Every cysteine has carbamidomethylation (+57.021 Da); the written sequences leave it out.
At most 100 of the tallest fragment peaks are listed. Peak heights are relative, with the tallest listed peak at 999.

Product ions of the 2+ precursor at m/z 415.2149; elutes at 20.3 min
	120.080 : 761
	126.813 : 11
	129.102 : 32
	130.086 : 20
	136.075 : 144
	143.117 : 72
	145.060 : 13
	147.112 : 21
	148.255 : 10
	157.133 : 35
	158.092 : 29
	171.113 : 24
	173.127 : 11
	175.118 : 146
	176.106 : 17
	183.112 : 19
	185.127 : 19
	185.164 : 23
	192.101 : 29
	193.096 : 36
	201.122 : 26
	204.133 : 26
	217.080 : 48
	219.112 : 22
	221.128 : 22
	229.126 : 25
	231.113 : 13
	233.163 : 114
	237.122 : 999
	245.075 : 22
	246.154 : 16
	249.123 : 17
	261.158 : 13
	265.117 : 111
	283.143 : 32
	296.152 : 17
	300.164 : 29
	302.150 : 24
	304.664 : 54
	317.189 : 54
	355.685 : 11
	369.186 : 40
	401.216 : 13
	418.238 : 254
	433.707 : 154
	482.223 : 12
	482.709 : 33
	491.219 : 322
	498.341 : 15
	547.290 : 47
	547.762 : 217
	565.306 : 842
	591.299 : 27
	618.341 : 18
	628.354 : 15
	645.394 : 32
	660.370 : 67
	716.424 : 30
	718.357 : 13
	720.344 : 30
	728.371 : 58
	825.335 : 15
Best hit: TYFTAAR
Match confidence: 99%
Not ruled out: none close
Modified residues: none
Chemical formula: C38H56N10O11
Calculated mass: 828.4130 Da
Precursor error: +2.7 ppm
Matched intensity: 66%
Bonds covered: 6 of 6
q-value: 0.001
Source protein: Retinoblastoma-like protein homolog lin-35 (lin-35, G5EDT1)
Measured neutral mass: 828.415 Da
Marked peaks:
| m/z | ion |
|---|---|
| 175.118 | y1 |
| 246.154 | y2 |
| 317.189 | y3 |
| 418.238 | y4 |
| 565.306 | y5 |
| 728.371 | y6 |
| 265.117 | b2 |
| 158.092 | y1-NH3 |
| 229.126 | y2-NH3 |
| 300.164 | y3-NH3 |
| 401.216 | y4-NH3 |
| 547.290 | y5-H2O |
| 355.685 | y6-H2O++ |
| 237.122 | a2 |
| 221.128 | int. FT-CO |
| 231.113 | int. FT-H2O |
| 249.123 | int. FT |
| 120.080 | F immonium |
| 136.075 | Y immonium |

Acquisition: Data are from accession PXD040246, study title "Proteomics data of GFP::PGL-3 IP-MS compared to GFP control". The biological source of the sample is Caenorhabditis elegans. Recorded for this sample: material: embryos; treatment: heat stress (26 °C); extract: GFP-Trap immunoprecipitation. The protein sample was treated with trypsin for digestion. Spectra were acquired by HCD fragmentation; the instrument was Orbitrap Exploris 480.